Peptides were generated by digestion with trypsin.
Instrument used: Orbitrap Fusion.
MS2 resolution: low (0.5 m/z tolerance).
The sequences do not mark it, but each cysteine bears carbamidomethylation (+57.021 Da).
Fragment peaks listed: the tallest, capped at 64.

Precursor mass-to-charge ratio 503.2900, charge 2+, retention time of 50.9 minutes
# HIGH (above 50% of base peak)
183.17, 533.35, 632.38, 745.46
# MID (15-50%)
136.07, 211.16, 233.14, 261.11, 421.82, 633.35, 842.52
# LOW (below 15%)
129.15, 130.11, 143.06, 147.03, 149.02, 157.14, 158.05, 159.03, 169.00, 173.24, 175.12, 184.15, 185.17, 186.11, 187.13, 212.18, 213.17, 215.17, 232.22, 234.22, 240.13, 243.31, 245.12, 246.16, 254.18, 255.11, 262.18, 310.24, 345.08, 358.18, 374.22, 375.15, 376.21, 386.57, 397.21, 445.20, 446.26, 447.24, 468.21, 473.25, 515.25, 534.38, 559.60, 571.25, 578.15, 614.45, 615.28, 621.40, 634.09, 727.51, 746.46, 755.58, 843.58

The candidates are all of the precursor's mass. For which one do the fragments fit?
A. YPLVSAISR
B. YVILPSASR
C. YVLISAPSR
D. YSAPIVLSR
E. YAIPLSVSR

Option A.

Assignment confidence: 99%
Peak identities: 157.14 = y1-18, 175.12 = y1, 233.14 = a2, 245.12 = y2-17, 261.11 = b2, 262.18 = y2, 358.18 = y3-17, 374.22 = b3, 421.82 = y8(2+), 446.26 = y4, 447.24 = y4 iso1, 473.25 = b4, 515.25 = y5-18, 533.35 = y5, 534.38 = y5 iso1, 614.45 = y6-18, 632.38 = y6, 633.35 = y6 iso1, 727.51 = y7-18, 745.46 = y7, 746.46 = y7 iso1, 842.52 = y8, 843.58 = y8 iso1